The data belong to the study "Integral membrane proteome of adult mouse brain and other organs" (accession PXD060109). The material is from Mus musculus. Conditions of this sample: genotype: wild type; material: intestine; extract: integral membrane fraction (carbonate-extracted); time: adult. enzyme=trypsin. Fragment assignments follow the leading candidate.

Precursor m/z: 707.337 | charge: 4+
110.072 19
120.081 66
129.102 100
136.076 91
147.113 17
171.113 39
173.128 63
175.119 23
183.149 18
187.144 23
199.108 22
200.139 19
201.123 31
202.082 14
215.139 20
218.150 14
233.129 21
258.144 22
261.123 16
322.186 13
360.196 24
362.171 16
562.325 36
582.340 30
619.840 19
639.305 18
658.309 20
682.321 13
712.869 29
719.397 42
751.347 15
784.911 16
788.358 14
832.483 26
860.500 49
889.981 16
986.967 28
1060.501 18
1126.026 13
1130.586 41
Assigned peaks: imm Y = 136.076; imm F = 120.081; y5 = 719.397; a2 = 171.113; y8++ = 562.325; y4 = 582.340; y11++ = 712.869; y16++ = 986.967; y6 = 832.483; y1 = 175.119; internal-TI-CO = 187.144; b2 = 199.108; internal-PY-CO = 233.129; y16+++ = 658.309; internal-TI = 215.139; y9++ = 619.840; imm H = 110.072; y15+++ = 639.305; y17++ = 1060.501; b3 = 362.171; internal-PY = 261.123; y12++ = 788.358; y18++ = 1126.026; y2 = 322.186
First choice: TPYTIMFGPDKC(triox)GEDYKLHFIFR
How sure: 0.90
PTMs: trioxidation on C12 | Molecular formula: C130H188N30O37S2 | Theoretical neutral mass: 2825.3193 Da | Matched intensity: 58% | Bond coverage: 15 of 22 | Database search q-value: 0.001 | Measured neutral mass: 2825.319 Da | Stretches of unproven order: T1-P2, T4-I5, P9-K11, G13-E14, Y16-K17, F20-I21